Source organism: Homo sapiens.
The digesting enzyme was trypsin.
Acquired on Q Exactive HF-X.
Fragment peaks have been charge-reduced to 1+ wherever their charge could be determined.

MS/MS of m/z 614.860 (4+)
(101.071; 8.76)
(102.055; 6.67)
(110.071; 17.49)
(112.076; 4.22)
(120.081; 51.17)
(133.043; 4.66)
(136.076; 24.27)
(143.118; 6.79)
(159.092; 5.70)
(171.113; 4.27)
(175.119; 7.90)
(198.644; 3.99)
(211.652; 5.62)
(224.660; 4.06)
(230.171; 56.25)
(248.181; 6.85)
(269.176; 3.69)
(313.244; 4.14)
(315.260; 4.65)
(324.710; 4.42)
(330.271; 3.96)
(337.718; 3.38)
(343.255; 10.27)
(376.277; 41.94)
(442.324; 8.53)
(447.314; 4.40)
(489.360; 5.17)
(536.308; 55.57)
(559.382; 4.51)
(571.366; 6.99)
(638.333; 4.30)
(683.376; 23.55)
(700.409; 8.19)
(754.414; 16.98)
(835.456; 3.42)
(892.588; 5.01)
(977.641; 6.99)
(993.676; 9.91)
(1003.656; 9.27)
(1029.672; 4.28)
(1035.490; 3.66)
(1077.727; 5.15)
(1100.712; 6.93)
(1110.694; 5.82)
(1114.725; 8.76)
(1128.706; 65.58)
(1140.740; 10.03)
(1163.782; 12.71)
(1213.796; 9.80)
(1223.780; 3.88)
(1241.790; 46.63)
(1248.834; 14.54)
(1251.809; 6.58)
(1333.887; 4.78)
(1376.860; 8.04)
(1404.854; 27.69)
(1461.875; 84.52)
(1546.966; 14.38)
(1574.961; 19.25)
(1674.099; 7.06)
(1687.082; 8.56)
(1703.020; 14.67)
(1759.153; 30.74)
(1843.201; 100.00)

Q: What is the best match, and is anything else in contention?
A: (+229.16)-LVEEAK(+229.16)LYGIQAFC(+57.02)K(+229.16)
Reliability: high

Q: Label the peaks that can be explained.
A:
101.071,Imm-Q
102.055,Imm-E
120.081,Imm-F
133.043,Imm-C(cam)
136.076,Imm-Y
143.118,internal GI-CO
171.113,internal GI
230.171,whole tag
315.260,a1
343.255,b1
376.277,y1
442.324,b2
536.308,y2
571.366,b3
683.376,y3
700.409,b4
754.414,y4
1100.712,a6
1110.694,b6-H2O
1128.706,b6
1213.796,a7
1223.780,b7-H2O
1241.790,b7
1376.860,a8
1404.854,b8
1461.875,b9
1546.966,a10
1574.961,b10
1703.020,b11